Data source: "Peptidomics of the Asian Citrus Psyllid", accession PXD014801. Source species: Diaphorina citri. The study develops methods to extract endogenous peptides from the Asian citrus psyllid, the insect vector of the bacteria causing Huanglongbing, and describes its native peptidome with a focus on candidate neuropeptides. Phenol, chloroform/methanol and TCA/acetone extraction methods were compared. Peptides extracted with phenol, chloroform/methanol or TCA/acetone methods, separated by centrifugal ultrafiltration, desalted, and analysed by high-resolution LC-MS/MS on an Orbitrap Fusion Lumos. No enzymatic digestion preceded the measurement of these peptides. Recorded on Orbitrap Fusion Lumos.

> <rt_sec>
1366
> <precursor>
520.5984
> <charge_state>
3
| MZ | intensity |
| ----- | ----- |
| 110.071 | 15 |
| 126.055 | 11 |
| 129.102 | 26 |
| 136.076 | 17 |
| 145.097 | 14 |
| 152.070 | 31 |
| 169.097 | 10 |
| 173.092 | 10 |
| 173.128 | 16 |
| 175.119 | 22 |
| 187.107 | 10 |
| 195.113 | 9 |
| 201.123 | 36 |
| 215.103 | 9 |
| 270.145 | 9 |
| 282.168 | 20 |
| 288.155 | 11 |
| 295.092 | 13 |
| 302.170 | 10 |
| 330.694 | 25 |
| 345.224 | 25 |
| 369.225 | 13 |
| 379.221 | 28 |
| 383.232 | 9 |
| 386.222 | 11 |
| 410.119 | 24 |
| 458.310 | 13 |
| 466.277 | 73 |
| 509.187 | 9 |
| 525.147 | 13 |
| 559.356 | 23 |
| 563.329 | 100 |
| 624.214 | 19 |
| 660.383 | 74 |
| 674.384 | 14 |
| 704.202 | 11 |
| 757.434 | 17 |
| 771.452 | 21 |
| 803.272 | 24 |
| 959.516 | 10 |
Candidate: ATYQHSTPDTLVAR, secure
PTMs: none
Chemical formula: C67H106N20O23
Calculated mass: 1558.7740 Da
Precursor error: -0.4 ppm
Explained intensity: 20%
Cleavages seen: 8 of 13
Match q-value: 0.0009
From protein: GAS2-like protein 3 (LOC103514101, A0A3Q0J3F2)
Protein positions: 379-392
Species: Diaphorina citri
Precursor neutral mass: 1558.773 Da
Stretches of unproven order: A1-T2, Y3-H5, S6-T7, V12-A13
Matched peaks:
m/z 345.224: y3
m/z 559.356: y5
m/z 175.119: y1
m/z 136.076: imm. Y
m/z 110.071: imm. H
m/z 674.384: y6
m/z 145.097: a2
m/z 458.310: y4
m/z 386.222: y7++
m/z 959.516: y9
m/z 173.092: b2